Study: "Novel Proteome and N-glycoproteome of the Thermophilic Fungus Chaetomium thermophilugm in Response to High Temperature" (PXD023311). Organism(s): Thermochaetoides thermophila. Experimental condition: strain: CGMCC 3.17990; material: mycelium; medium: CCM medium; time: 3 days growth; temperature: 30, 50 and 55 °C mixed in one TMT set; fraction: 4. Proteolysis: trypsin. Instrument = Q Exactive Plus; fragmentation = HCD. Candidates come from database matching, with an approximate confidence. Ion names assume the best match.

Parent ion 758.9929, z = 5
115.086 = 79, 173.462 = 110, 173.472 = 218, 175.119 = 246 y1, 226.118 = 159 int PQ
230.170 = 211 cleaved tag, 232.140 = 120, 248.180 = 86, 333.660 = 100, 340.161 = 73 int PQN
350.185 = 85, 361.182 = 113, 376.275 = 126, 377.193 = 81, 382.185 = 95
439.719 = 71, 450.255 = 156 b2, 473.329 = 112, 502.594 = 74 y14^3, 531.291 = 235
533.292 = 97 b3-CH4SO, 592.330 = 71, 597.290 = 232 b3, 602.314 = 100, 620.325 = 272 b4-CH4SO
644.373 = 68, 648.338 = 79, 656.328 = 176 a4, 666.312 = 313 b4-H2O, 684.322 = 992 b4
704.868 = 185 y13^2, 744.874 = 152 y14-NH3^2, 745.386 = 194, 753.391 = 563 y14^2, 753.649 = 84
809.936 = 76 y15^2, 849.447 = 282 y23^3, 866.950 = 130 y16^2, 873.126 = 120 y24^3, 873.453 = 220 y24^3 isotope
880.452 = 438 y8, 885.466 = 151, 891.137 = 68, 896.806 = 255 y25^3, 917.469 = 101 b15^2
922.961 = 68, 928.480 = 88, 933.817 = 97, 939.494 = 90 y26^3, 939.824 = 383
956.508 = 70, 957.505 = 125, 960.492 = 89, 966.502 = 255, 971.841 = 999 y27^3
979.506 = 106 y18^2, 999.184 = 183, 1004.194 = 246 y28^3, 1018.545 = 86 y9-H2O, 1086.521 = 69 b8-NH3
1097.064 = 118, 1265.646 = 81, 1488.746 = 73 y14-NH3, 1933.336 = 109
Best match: [+229.1629]-YGM[+15.9949]SPPPQAAPTRPHPQNLPPTSSRPPPSPTER (99%)
PTMs: a TMT 6/10/11-plex tag on the N-terminus and oxidation on M3
Elemental formula: C163[13C]4H261N48[15N]O50S
Explained intensity: 64%
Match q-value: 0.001
Measured neutral mass: 3789.928 Da